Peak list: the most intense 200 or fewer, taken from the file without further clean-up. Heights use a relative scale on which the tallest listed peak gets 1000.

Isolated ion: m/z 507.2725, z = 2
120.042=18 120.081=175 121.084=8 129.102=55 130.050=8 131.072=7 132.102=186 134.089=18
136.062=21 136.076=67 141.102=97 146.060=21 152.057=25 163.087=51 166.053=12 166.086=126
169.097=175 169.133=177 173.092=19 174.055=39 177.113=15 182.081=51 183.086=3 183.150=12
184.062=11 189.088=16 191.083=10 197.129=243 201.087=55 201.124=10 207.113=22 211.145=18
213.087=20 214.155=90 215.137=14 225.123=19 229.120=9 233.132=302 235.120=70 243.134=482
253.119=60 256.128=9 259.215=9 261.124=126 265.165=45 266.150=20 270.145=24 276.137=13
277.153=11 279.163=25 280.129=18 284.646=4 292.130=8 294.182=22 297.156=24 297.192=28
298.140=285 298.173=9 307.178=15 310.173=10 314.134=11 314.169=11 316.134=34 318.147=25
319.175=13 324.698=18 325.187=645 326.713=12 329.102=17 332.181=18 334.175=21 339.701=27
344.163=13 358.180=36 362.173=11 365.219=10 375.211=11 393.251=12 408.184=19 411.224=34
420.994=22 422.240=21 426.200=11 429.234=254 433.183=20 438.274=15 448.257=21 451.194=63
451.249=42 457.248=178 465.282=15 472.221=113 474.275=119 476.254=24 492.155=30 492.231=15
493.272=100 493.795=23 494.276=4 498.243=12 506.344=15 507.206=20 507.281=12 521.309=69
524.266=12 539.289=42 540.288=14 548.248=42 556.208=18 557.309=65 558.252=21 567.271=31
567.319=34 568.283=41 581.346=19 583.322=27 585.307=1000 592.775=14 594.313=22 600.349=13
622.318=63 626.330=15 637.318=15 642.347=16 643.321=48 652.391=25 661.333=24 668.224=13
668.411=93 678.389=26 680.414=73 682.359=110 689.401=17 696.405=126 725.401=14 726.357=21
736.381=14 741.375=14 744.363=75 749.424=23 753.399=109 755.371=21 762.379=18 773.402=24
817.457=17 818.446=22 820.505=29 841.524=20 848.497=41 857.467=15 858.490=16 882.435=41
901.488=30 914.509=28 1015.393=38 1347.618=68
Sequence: M[+15.9949]LPVQPAEL [near certain, 99%]
Mods: oxidation on M1
Monoisotopic mass: 1012.5263 Da
Precursor mass error: +4.1 ppm
Intensity explained: 52%
Backbone bonds with an ion: 7 of 8
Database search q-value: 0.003
Neutral mass: 1012.530 Da
Residues the ladder does not order: M1-L2
Marked peaks: 132.102 [y1], 197.129 [b2-CH4SO], 233.132 [a2], 243.134 [y2-H2O], 261.124 [b2], 280.129 [internal-PAE-H2O], 294.182 [b3-CH4SO], 297.156 [internal-QPA], 298.140 [internal-PAE], 314.169 [y3-H2O], 325.187 [internal-PVQ], 332.181 [y3], 358.180 [b3], 393.251 [b4-CH4SO], 411.224 [y4-H2O], 422.240 [internal-PVQP], 426.200 [internal-QPAE], 429.234 [y4], 438.274 [internal-LPVQ], 457.248 [b4], 521.309 [b5-CH4SO], 557.309 [a5], 568.283 [b5-NH3], 585.307 [b5], 622.318 [internal-PVQPAE], 682.359 [b6], 689.401 [b7-CH4SO], 725.401 [a7], 753.399 [b7], 818.446 [b8-CH4SO], 882.435 [b8]

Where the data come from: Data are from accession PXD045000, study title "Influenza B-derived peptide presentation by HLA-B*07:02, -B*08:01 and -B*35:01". Species sampled: Homo sapiens. Sample conditions: strain: C1R.B*35:01; material: B-lymphoblastoid cells; genotype: transfected with HLA-B*35:01; treatment: uninfected; extract: HLA class I peptides immunopurified with W6/32 antibody; fraction: pool 2. Enzyme field: none; sample not digested. Measurements were performed with Q Exactive as the instrument.